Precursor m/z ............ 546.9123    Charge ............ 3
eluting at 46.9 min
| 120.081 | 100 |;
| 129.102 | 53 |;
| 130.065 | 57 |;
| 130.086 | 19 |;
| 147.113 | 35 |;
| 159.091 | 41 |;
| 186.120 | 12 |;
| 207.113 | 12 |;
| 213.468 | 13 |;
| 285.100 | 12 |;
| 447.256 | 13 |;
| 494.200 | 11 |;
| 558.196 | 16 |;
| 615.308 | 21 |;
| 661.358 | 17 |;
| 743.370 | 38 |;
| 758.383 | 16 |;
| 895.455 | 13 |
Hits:
- HM(ox)GTDWSFDVDGKK: probable, 90%
Elemental formula: C71H103N19O24S
Error: +0.4 ppm
Explained intensity: 66%
Backbone bonds with an ion: 6 of 13
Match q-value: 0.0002
Observed mass: 1637.715 Da
Residues the ladder does not order: H1-M2, G3-D5, S7-F8, D9-V10, D11-K13
Annotation: 120.081 [imm(F)], 129.102 [y1-H2O], 130.086 [y1-NH3], 147.113 [y1], 159.091 [imm(W)], 285.100 [b2], 447.256 [y4], 494.200 [b5-CH4SO], 558.196 [b5], 661.358 [y6], 895.455 [y8]

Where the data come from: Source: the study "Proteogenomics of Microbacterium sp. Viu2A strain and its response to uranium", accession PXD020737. Organism(s): Microbacterium sp. Sample conditions: strain: Viu2A. Proteins were cut into peptides with trypsin. The mass spectrometer was Q Exactive HF.